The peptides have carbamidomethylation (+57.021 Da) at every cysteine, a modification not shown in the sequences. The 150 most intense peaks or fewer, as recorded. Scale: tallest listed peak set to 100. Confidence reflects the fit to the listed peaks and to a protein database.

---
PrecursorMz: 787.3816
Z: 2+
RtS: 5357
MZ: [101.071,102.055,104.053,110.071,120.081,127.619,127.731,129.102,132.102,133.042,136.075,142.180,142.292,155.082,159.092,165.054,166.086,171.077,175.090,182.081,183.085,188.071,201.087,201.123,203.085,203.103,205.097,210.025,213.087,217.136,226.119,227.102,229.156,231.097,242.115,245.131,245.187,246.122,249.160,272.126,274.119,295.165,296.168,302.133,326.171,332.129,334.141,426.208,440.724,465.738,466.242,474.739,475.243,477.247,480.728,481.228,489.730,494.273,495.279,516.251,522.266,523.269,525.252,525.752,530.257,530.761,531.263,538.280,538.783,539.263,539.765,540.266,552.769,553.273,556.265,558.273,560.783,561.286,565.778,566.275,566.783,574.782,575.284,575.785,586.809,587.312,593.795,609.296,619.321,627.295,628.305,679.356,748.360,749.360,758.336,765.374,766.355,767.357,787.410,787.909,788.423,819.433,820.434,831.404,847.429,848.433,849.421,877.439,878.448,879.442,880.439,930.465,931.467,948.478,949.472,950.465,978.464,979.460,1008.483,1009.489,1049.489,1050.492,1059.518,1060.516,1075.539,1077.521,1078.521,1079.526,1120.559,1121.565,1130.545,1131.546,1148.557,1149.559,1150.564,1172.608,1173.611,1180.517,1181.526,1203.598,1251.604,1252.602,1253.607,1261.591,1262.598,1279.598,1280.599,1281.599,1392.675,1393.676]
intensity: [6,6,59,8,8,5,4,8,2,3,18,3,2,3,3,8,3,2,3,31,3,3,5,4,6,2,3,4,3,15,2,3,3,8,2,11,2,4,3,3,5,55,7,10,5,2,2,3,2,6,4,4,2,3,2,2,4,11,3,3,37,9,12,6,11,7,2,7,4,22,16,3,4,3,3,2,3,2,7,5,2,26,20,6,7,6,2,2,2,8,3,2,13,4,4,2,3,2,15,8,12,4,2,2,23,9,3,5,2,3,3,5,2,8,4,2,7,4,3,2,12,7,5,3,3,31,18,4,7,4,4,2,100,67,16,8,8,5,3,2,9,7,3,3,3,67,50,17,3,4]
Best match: VGDLHPEVTEAMLY - 0.99
Modified residues: none
Calculated mass: 1572.7494 Da
Error: -0.5 ppm
Intensity explained: 77%
Bonds covered: 10 of 13
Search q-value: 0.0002
Protein match: Polyadenylate-binding protein 1-like 2 (PABPC1L2A, Q5JQF8)
Protein positions: 6-19
Observed mass: 1572.749 Da
Peak identities: y1+ +Y 182.081; y2+ +L 295.165; y3+ +M 426.208; b3+ +VGD 272.126; b5+ +LH 522.266; b6+ +P 619.321; b7+ +E 748.360; b8+ +V 847.429; b9+ +T 948.478; b9++ 474.739; b10+ +E 1077.521; b10++ 539.263; b11+ +A 1148.557; b11++ 574.782; b12+ +M 1279.598; b13+ +L 1392.675; b9-H2O+ 930.465; b9-H2O++ 465.738; b10-H2O+ 1059.518; b10-H2O++ 530.257; b11-H2O+ 1130.545; b11-H2O++ 565.778; b12-H2O+ 1261.591; a2+ 129.102; a5+ 494.273; a8+ 819.433; a11+ 1120.559; a12+ 1251.604; int. AM-CO 175.090; int. EA 201.087; int. VT 201.123; int. AM 203.085; int. TE-CO 203.103; int. TE-H2O 213.087; int. ML-CO 217.136; int. PE 227.102; int. TE 231.097; int. ML 245.131; int. TEA 302.133; int. PEV 326.171; int. EAM 332.129; int. LHPE 477.247; int. PEVTE 556.265; int. PEVTEA 627.295; E immonium 102.055; M immonium 104.053; H immonium 110.071; Y immonium 136.075; y1+ isotope 183.085; y2+ isotope 296.168; b9-H2O++ isotope 466.242; b9++ isotope 475.243; a5+ isotope 495.279; b5+ isotope 523.269; b10-H2O++ isotope 530.761; b10-H2O++ 2nd isotope 531.263; b10++ isotope 539.765; b10++ 2nd isotope 540.266; b11-H2O++ isotope 566.275; b11++ isotope 575.284; b11++ 2nd isotope 575.785; b7+ isotope 749.360; a8+ isotope 820.434; b8+ isotope 848.433; b9-H2O+ isotope 931.467; b10-H2O+ isotope 1060.516; b10+ isotope 1078.521; b10+ 2nd isotope 1079.526; a11+ isotope 1121.565; b11-H2O+ isotope 1131.546; b11+ isotope 1149.559; b11+ 2nd isotope 1150.564; a12+ isotope 1252.602; a12+ 2nd isotope 1253.607; b12-H2O+ isotope 1262.598; b12+ isotope 1280.599; b12+ 2nd isotope 1281.599; b13+ isotope 1393.676

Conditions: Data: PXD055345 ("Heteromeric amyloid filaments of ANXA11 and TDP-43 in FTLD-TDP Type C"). The sample was obtained from Homo sapiens. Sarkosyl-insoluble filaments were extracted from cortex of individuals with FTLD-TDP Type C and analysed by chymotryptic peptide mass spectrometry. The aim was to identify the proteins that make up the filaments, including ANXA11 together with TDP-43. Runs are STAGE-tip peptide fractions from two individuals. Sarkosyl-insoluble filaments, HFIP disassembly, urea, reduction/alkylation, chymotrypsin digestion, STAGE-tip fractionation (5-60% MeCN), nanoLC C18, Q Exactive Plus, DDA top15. The sample: material: prefrontal cortex, sarkosyl-insoluble filament extract; clinical group: FTLD-TDP type C; extract: sarkosyl-insoluble, chymotrypsin digest; fraction: 2. Proteins were subjected to digestion with chymotrypsin. These are HCD spectra acquired on Q Exactive Plus.